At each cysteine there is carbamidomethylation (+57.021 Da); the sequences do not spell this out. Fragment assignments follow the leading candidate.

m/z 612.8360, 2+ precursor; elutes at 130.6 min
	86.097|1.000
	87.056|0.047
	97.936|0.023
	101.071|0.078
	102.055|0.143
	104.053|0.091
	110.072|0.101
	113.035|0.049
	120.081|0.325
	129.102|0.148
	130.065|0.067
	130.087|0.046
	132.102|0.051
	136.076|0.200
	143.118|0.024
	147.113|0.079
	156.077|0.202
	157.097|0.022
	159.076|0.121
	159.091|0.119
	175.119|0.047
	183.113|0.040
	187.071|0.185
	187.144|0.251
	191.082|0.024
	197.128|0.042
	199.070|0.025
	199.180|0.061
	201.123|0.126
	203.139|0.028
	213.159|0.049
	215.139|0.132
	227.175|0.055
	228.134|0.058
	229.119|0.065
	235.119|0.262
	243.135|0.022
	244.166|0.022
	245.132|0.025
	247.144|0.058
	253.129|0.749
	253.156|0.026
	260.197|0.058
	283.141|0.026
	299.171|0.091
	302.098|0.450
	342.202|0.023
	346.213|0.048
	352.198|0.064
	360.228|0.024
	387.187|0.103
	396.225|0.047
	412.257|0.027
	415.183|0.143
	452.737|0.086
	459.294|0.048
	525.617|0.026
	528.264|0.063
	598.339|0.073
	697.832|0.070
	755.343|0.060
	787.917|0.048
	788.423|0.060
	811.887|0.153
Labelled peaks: y1 +H = 156.08, y2 +P = 253.13, y3 +V = 352.20, y5 +FV = 598.34, b2 +DA = 187.07, b3 +D = 302.10, b4 +I = 415.18, b5 +L = 528.26, y2-18 = 235.12, a2 = 159.08, a4 = 387.19, internal VP = 197.13, internal IL-28 = 199.18, internal DI-28 = 201.12, internal LV = 213.16, internal IL = 227.18, internal DI = 229.12, internal VF = 247.14, internal DIL = 342.20, internal VFV = 346.21, internal LVF = 360.23, internal LVFV = 459.29, Imm-L/I = 86.10, Imm-H = 110.07, Imm-F = 120.08
Possible identities:
- DADILVFVVPH - 0.99
PTMs: none | Formula: C58H89N13O16 | Share of listed intensity explained: 63% | Taxon: Nematostella vectensis

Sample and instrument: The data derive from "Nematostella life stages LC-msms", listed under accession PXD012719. Material from Nematostella vectensis was analysed. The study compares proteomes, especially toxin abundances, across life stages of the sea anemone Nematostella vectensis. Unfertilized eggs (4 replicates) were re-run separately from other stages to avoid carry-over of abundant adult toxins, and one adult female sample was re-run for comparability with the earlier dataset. The digest was prepared with trypsin. Mass spectrometer: Q Exactive. Fragmentation method: HCD.